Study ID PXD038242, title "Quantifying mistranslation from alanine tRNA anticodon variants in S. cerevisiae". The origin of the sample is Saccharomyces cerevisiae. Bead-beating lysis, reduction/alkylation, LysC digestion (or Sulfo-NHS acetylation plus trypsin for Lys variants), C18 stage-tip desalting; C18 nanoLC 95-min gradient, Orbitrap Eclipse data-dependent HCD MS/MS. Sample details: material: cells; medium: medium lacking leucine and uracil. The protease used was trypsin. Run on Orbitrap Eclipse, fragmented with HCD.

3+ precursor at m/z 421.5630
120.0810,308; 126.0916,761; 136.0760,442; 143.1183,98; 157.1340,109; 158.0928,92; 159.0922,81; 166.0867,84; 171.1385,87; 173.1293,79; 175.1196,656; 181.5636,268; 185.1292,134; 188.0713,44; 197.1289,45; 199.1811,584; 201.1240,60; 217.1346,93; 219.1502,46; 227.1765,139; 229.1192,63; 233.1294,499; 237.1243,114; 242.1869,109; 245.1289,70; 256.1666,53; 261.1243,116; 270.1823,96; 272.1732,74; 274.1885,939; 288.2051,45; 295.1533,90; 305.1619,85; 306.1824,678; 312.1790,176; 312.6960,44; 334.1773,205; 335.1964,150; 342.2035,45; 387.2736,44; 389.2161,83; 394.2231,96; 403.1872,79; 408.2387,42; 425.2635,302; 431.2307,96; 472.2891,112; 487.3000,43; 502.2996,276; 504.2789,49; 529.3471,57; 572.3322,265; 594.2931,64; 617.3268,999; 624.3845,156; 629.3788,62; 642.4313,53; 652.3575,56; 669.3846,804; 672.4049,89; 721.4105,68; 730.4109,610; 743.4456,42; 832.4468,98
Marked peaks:
immonium F 120.08
immonium K(ac)-NH3 126.09
immonium Y 136.08
a1 143.12
y1-NH3 158.09
y1 175.12
y2-NH3 295.15
a2 306.18
y2 312.18
b2 334.18
y5²⁺ 335.20
y3-NH3 408.24
y3 425.26
b3 431.23
y4 572.33
b4 594.29
y5-NH3 652.36
y5 669.38
y6 832.45
Putative peptide: K(+42.01)YPYPFIHR
Confidence in the match: 99%
Next best: n/a
Modified residues: acetylation on K1
Chemical formula: C63H87N15O13
Mass error: +5.1 ppm
Share of listed intensity explained: 43%
Bond coverage: 7 of 8
Likely also present: ILDIDVR (2+), giving b2 227.18, y2 274.19, b3 342.20, y3 389.22, y4 502.30, y5 617.33, y6 730.41